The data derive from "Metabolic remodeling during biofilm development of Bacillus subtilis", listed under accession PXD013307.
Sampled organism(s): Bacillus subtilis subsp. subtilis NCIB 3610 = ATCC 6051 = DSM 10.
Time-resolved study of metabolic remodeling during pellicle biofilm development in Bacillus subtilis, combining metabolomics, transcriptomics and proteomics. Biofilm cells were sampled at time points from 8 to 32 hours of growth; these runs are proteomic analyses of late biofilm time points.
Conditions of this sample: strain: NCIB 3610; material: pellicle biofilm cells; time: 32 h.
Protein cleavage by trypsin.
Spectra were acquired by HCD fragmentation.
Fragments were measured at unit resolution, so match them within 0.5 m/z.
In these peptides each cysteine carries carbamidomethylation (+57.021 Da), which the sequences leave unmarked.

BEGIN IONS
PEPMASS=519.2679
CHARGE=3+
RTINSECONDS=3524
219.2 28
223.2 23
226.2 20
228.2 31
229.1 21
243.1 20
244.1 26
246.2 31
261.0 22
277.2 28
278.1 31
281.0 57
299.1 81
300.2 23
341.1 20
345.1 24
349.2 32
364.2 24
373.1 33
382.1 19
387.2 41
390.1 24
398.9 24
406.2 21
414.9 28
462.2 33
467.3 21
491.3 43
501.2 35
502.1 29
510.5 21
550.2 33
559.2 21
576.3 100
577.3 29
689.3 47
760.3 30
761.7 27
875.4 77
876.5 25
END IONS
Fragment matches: 278.1 = y2 +MK | 349.2 = y3 +A | 462.2 = y4 +L | 576.3 = y5 +N | 689.3 = y6 +I | 760.3 = y7 +A | 875.4 = y8 +D | 398.9 = b7^2 | 261.0 = y2-17 | 559.2 = y5-17 | 387.2 = b4-18 | 550.2 = b5-18 | 577.3 = y5 iso1 | 876.5 = y8 iso1
Match: SVMSYIDAINLAMK - 99%
Monoisotopic mass: 1554.7786 Da
Mass error: +2.1 ppm
Cleavages seen: 7 of 13
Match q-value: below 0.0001
Protein's organism: Bacillus subtilis
Measured neutral mass: 1554.782 Da